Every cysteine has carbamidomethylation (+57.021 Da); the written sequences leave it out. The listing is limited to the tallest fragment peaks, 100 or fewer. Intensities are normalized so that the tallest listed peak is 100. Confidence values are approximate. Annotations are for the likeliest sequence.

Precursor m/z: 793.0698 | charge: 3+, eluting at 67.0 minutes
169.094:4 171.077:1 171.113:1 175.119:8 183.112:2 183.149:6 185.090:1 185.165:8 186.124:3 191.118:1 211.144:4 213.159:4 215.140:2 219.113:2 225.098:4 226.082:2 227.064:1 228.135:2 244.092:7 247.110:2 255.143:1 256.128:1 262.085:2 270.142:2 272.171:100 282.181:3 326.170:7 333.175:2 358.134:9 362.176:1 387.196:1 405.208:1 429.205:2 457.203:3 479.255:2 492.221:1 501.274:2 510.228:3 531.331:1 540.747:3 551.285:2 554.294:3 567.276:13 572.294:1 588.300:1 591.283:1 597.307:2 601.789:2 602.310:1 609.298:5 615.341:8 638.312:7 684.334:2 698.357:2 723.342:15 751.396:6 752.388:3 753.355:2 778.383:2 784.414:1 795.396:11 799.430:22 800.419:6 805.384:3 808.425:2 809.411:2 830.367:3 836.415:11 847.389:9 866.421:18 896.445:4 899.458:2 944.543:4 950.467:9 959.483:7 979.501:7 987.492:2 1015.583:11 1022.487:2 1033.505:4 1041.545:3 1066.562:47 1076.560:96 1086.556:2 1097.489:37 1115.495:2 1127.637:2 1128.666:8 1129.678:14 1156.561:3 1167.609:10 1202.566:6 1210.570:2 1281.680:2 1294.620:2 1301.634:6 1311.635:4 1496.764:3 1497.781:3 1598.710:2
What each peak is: 175.119 y1, 225.098 b2, 255.143 y2-17, 272.171 y2, 326.170 int. LDP, 362.176 b7^2+, 387.196 y3, 492.221 b5-18, 510.228 b5, 540.747 b10-17^2+, 591.283 b6-18, 609.298 b6, 723.342 b7, 753.355 b14-17^2+, 808.425 a8, 836.415 b8, 950.467 b9, 987.492 b18-17^2+, 1033.505 b10-64, 1066.562 y9, 1097.489 b10, 1167.609 y10, 1210.570 b11, 1294.620 b12-17, 1311.635 b12
Candidates, best first:
- HSGLDVNLNM[Oxidation]ITPNQNLLDPR, probability 0.99
Modified residues: oxidation on M10
Elemental formula: C100H165N31O34S
Monoisotopic mass: 2376.1856 Da
Precursor mass error: +0.8 ppm
Intensity explained: 41%
Bonds covered: 12 of 20
Source protein: Symplekin/Pta1 N-terminal domain-containing protein (SMACR_04624, A0A8S8ZZ07)
Position in protein: 174-194

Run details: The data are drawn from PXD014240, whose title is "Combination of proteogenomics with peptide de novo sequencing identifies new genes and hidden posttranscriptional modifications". Sample source (organism): Sordaria macrospora. The sample: strain: R19027 (wild type); genotype: wild type; genome: PRJNA391581; material: mycelium; time: 7 days; medium: BMM liquid medium; method: trypsin digestion, pH 8. Proteins were digested with trypsin.